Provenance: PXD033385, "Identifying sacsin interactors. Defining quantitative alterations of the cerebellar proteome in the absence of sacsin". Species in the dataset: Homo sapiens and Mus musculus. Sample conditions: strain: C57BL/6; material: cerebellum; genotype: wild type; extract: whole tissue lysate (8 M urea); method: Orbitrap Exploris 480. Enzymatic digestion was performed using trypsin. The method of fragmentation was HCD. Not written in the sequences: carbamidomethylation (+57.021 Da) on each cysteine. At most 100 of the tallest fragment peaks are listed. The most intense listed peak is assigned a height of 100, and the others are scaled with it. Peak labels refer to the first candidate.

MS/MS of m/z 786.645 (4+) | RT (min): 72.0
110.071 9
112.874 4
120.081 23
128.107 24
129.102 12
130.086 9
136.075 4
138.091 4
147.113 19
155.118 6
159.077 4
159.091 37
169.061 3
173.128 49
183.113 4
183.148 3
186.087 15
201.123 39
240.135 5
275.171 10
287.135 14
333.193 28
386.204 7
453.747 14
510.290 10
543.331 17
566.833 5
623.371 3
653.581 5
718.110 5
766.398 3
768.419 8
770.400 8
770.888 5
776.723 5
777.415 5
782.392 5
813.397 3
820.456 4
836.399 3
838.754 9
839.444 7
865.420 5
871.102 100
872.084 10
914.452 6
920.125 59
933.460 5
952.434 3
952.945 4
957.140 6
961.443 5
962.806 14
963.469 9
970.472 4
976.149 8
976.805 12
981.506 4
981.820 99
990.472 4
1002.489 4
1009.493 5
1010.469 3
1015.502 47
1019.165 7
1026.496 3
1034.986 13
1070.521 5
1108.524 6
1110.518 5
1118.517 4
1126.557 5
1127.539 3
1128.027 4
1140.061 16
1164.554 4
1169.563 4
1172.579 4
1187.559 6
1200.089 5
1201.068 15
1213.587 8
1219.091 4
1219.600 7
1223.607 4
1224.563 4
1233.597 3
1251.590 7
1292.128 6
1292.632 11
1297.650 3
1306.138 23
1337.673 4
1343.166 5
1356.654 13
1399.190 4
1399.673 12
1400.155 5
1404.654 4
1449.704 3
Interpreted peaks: y1 +K 147.113; y2 +W 333.193; y4 +PL 543.331; y13++ 770.400; y20+++ 776.723; y21+++ +W 838.754; y22++ +P 1306.138; y22+++ 871.102; y23+++ +F 920.125; y24+++ +Q 962.806; y25+++ +G 981.820; y26+++ +T 1015.502; b2 +VT 201.123; b4 +GQ 386.204; b9 990.472; b18++ 1002.489; y1-H2O 129.102; y1-NH3 130.086; y22-NH3++ 1297.650; b2-H2O 183.113; b3-H2O 240.135; b22-NH3++ 1219.091; b23-H2O++ 1292.128; a2 173.128; parent-NH3++++ 782.392; int TG 159.077; int GQ 186.087; int TGQ 287.135; imm F 120.081; imm Y 136.075; imm W 159.091; b22-NH3++ M+1 1219.600; b23-H2O++ M+1 1292.632
Candidate sequences:
1) VTGQFPWSSLRETDRGVSAEYSFPLWK | 99%
Mods: none; Molecular formula: C145H211N37O42; Matched intensity: 62%; Protein match: Sorting and assembly machinery component 50 homolog (Samm50, Q8BGH2); Residues: 195-221; Organism: Mus musculus; Precursor neutral mass: 3142.551 Da